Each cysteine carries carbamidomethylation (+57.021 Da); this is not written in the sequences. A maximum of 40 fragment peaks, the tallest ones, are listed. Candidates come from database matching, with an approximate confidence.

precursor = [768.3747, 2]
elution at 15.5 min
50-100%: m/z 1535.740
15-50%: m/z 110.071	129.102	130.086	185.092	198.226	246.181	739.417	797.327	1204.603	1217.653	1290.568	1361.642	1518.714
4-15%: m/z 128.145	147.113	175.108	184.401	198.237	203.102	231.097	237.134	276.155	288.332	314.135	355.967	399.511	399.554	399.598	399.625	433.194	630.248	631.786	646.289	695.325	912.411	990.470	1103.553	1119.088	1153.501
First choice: TTETLNDKNNHVK + a sodium ion in place of a proton (+21.982 Da) (site open) (prob. 0.90)
Assignments:
precursor 1535.740
b7 797.327
y10 1204.603
y1-NH3 130.086
y6 739.417
b2-H2O 185.092
y2 246.181
b11 1290.568
y1-H2O 129.102
imm. H 110.071
b2 203.102
b12++ 695.325
b10 1153.501
y9 1103.553
a2 175.108
y1 147.113
y8 990.470
b3-H2O 314.135
int. HV 237.134
b4 433.194
int. TE 231.097

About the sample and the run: Organism(s): Schistosoma mansoni. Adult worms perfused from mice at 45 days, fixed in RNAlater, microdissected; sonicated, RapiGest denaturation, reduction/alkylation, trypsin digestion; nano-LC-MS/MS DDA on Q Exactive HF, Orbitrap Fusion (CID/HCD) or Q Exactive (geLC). Sample details: material: esophageal fragment; time: adult, 45 days after mouse infection. Enzyme used for proteolysis: trypsin.